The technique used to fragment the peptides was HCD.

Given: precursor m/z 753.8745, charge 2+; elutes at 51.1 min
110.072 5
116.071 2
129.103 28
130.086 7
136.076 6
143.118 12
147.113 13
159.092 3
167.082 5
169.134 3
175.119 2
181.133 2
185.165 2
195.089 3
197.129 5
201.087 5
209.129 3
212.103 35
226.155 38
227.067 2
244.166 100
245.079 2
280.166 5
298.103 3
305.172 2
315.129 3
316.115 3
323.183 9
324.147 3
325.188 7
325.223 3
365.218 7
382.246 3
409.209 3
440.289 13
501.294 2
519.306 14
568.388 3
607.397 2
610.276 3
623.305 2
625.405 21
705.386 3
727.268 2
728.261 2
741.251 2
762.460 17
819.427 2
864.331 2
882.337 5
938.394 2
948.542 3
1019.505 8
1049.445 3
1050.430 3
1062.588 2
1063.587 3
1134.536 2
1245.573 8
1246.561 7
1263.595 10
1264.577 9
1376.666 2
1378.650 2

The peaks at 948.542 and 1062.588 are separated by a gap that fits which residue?
Subtraction gives 114.046, which matches the residue mass of asparagine (N) (114.043).

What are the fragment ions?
[(147.11, "y1"), (244.17, "y2"), (440.29, "y4"), (568.39, "y5"), (625.41, "y6"), (762.46, "y7"), (948.54, "y8"), (1062.59, "y9"), (245.08, "b2"), (316.12, "b3"), (882.34, "b7"), (1263.60, "b11"), (129.10, "y1-18"), (130.09, "y1-17"), (226.16, "y2-18"), (325.22, "y3-18"), (227.07, "b2-18"), (298.10, "b3-18"), (727.27, "b6-18"), (728.26, "b6-17"), (864.33, "b7-18"), (1049.45, "b9-18"), (1050.43, "b9-17"), (1245.57, "b11-18"), (1246.56, "b11-17"), (169.13, "int(PV-28)"), (195.09, "int(HG)"), (197.13, "int(PV)"), (201.09, "int(AE)"), (315.13, "int(AEN)"), (323.18, "int(HGK)"), (324.15, "int(WH)"), (382.25, "int(GKPV)"), (110.07, "H immonium"), (159.09, "W immonium"), (1063.59, "y9 M+1")]

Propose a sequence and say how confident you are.
1. EDAENWHGKPVPK | probable

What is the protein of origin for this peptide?
Transketolase-like protein 2 (TKTL2, Q9H0I9), residues 256 to 268.